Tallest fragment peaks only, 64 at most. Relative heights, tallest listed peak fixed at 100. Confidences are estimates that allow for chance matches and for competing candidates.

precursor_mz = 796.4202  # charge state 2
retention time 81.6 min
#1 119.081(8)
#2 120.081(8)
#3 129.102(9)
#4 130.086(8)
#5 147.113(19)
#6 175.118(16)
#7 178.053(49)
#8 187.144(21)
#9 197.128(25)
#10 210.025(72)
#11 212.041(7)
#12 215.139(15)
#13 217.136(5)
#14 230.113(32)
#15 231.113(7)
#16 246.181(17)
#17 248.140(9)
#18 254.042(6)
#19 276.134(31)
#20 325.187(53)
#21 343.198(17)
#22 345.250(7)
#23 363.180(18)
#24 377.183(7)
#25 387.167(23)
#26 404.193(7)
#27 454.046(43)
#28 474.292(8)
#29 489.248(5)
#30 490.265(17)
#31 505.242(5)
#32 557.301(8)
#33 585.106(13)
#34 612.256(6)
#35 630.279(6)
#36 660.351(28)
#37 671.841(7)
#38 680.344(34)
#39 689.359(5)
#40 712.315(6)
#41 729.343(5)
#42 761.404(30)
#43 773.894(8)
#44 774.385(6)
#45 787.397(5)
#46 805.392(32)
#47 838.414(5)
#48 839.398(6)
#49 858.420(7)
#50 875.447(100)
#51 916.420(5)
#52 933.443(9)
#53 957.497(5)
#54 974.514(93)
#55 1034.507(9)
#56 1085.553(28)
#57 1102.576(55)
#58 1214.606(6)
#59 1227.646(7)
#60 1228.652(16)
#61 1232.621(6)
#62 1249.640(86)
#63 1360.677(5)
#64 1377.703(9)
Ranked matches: {"ITQFQVNTGEEVVK": "almost certain, 99%"}
Chemical formula: C70H114N18O24; Calculated mass: 1590.8253 Da; Precursor mass error: +0.3 ppm; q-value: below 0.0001; Species: Pseudomonas aeruginosa; Precursor neutral mass: 1590.826 Da; Stretches of unproven order: I1-T2, G9-E10
What each peak is: 147.113: y1, 246.181: y2, 345.250: y3, 474.292: y4, 660.351: y6, 761.404: y7, 875.447: y8, 974.514: y9, 1102.576: y10, 1249.640: y11, 1377.703: y12, 689.359: y12++, 215.139: b2, 343.198: b3, 490.265: b4, 129.102: y1-H2O, 130.086: y1-NH3, 858.420: y8-NH3, 957.497: y9-NH3, 1085.553: y10-NH3, 1232.621: y11-NH3, 1360.677: y12-NH3, 680.344: y12-H2O++, 197.128: b2-H2O, 325.187: b3-H2O, 187.144: a2, 230.113: int TQ, 248.140: int QF-CO, 276.134: int QF, 377.183: int TQF, 404.193: int QFQ, 489.248: int FQVN, 505.242: int TQFQ, 120.081: immonium F

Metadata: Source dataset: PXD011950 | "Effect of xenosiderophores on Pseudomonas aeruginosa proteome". Species sampled: Pseudomonas aeruginosa PAO1. Recorded for this sample: strain: PAO1; material: cell lysate; medium: iron-starvation medium. Protein cleavage by trypsin. Run on Q Exactive.